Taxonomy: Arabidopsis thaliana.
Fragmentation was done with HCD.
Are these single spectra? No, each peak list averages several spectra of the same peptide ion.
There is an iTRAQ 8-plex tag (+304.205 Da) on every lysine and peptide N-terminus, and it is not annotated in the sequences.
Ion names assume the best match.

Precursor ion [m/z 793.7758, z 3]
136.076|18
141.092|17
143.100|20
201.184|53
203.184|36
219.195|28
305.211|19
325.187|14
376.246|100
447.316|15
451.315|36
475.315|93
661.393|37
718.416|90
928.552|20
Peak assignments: y1 = 451.315, b1 = 376.246, b2 = 475.315, b3 = 661.393, b4 = 718.416, b6 = 928.552, a2 = 447.316, int(PLN) = 325.187, intact tag = 305.211
Top candidate: AVWGPLNQTIVSGGEDK
Estimated probability: 0.90
Cleavages seen: 6 of 16